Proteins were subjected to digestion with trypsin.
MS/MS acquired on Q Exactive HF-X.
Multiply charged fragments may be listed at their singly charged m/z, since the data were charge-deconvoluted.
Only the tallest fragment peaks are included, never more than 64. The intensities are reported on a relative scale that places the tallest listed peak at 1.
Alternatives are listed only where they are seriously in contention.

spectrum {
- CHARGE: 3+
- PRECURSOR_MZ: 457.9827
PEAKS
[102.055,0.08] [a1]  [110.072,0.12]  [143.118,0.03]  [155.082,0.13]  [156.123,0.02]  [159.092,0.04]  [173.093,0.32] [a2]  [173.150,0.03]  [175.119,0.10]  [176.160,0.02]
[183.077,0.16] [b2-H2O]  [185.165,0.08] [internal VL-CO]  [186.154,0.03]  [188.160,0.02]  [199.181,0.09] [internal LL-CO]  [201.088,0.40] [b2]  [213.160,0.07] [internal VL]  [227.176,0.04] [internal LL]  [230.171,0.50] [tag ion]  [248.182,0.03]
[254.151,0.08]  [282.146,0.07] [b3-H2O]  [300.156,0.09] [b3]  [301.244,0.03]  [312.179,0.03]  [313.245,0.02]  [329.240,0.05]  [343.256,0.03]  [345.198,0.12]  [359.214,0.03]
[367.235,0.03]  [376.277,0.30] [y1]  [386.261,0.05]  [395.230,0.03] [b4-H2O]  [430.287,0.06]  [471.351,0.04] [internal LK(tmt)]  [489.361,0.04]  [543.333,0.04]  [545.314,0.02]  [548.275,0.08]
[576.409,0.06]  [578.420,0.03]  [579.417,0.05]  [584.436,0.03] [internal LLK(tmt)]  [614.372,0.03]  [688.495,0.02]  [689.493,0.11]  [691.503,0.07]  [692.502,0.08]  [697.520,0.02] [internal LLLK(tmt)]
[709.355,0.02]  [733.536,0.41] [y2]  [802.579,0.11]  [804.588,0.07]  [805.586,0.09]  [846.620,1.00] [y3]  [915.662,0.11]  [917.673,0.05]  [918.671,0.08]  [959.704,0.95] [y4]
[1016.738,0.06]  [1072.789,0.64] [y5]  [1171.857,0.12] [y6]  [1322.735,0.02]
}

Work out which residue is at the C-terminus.
Lysine (K)

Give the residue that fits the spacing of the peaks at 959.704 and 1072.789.
Spacing 113.085 -> leucine or isoleucine (L/I), residue mass 113.084.

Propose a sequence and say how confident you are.
EAVLLLK(tmt)K(tmt)
Reliability: high, 99%